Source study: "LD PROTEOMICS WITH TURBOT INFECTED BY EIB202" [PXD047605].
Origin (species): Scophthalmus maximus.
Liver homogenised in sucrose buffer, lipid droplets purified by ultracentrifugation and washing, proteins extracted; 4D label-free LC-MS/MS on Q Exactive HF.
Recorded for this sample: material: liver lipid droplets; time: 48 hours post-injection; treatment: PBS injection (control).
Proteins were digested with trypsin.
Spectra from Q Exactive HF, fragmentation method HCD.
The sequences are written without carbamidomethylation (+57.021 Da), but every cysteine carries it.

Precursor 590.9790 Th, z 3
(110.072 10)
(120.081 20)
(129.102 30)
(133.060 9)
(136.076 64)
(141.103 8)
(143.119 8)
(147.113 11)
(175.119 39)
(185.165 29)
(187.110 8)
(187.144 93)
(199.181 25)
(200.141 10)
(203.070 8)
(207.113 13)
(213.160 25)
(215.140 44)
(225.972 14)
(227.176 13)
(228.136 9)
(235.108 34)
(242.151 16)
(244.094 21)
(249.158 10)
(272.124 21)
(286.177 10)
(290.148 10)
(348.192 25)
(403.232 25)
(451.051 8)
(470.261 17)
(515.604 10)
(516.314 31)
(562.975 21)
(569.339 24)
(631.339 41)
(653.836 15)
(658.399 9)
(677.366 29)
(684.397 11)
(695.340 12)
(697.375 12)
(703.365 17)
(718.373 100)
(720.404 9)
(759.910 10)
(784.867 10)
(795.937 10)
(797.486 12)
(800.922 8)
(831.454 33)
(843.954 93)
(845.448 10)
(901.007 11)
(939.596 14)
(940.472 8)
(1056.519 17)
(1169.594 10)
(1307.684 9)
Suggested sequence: VLEQVQDQLSDILDR [confident]
Mods: none
Calculated monoisotopic mass: 1769.9159 Da
Backbone bonds with an ion: 11 of 14
Residues whose order the peaks leave open: V1-L2, E3-Q4, D7-Q8
Ions assigned: y1 175.119, a2 185.165, b2 213.160, y2 290.148, y3 403.232, b4 470.261, y4 516.314, b5 569.339, y5 631.339, b6 697.375, y6 718.373, y7 831.454, b8 940.472, y9-H2O 1056.519